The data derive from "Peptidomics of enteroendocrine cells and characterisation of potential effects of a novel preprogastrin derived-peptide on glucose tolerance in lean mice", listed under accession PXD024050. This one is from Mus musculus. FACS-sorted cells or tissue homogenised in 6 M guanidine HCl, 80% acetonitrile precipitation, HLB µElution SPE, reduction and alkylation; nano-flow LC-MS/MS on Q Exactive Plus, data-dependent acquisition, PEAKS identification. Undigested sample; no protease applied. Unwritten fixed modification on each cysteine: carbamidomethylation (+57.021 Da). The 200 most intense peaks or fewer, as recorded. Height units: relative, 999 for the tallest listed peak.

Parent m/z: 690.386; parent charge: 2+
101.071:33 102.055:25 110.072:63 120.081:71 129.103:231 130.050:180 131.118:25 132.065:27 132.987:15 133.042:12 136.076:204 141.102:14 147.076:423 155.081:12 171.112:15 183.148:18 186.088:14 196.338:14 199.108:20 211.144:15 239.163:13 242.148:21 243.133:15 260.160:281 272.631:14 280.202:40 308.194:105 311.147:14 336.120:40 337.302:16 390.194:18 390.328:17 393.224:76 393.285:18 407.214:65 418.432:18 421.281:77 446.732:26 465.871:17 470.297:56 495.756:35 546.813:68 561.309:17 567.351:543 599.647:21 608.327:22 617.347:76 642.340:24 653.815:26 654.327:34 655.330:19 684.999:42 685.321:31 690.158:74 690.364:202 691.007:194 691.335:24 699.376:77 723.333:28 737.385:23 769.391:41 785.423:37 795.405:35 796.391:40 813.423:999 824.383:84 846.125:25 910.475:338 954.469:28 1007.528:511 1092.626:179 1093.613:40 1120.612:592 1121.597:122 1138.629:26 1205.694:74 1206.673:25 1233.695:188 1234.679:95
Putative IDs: {"LQREATNPPIIQ": "99%"}
Monoisotopic mass: 1378.7569 Da
Intensity explained: 68%
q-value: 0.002
From protein: Protein disulfide-isomerase A3 (Pdia3, P27773)
Location: 480-491
Measured neutral mass: 1378.757 Da
Residues whose order the peaks leave open: L1-Q2, R3-T6
Peaks accounted for:
ion	m/z
b7+	813.423
b10+	1120.612
y5+	567.351
b9+	1007.528
y1+	147.076
b8+	910.475
y2+	260.160
b11+	1233.695
y1-NH3+	130.050
y10-NH3+	1121.597
int PPI	308.194
int PPII	421.281
b6+	699.376
b11++	617.347
a11+	1205.694
b7++	407.214
y4+	470.297
b7-NH3+	796.391
a7+	785.423
b7-H2O+	795.405
b9-NH3++	495.756
immonium Q	101.071
y10+	1138.629
b8-H2O++	446.732
immonium E	102.055
b2+	242.148
int PI-CO	183.148
int PI	211.144
y2-NH3+	243.133